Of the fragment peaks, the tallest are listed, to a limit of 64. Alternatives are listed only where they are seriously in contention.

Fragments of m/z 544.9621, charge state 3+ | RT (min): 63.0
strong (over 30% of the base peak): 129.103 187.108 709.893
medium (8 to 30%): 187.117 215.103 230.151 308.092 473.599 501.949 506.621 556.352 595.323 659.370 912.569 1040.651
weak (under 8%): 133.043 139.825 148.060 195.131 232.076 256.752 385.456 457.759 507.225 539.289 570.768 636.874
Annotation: [(148.06, "y1 +E"), (308.09, "y2 +C(cam)"), (507.23, "y4 +KA"), (595.32, "y10 2+"), (659.37, "y11 2+ +K"), (709.89, "y12 2+ +T"), (473.60, "y12 3+"), (506.62, "y13 3+ +V"), (215.10, "b2 +DV"), (457.76, "b8 2+"), (187.11, "a2"), (539.29, "precursor-NH3 3+"), (230.15, "int TK"), (232.08, "int AC(cam)"), (133.04, "immonium C(cam)")]
Candidates, best first:
1. DVTKSIRNVIKAC(cam)E (prob. 99%)
Theoretical neutral mass: 1631.8665 Da
Bond coverage: 8 of 13
Protein match: Ferritin heavy chain (Fer1HCH, A0A7E5WTY7)
Location: 138-151
Taxon: Trichoplusia ni
Stretches of unproven order: S5-N8, V9-I10, K11-A12

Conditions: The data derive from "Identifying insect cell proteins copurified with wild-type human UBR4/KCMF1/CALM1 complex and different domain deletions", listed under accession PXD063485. Sampled organism(s): Trichoplusia ni. Recorded for this sample: strain: High Five cells; material: purified recombinant human UBR4/KCMF1/CALM1 complex with copurified insect proteins; extract: HisTrap affinity and size-exclusion purification. Protease: Asp-N. Instrument used: Orbitrap Exploris 480. Fragmentation used: HCD.